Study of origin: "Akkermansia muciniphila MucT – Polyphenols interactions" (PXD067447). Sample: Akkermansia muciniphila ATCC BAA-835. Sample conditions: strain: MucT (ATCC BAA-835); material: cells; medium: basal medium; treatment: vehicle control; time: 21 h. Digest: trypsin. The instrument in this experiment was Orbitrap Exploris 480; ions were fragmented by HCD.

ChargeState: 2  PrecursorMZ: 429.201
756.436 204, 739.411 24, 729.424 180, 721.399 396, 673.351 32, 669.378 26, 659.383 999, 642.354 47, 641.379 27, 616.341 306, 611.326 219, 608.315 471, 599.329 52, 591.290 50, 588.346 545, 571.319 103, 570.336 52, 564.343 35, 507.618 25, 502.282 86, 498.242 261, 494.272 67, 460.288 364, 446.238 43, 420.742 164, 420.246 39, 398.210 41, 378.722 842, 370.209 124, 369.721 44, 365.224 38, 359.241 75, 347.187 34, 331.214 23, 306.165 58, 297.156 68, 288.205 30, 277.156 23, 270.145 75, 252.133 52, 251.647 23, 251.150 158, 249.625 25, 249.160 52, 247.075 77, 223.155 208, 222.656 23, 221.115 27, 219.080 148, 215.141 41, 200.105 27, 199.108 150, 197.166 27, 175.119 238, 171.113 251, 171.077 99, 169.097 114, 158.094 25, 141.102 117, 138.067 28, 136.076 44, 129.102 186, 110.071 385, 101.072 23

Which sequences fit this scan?
DMLGHER [90%]

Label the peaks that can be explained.
- Imm-H, 110.071
- y1-NH3, 158.094
- y1, 175.119
- a2, 219.080
- b2, 247.075
- y4^2, 249.625
- y5^2, 306.165
- y4, 498.242
- y5, 611.326
Likely also present: TPAQTALR (2+), giving b2 199.108, b3 270.145, y2 288.205, y3 359.241, y4 460.288, y5 588.346, y6 659.383, y7 756.436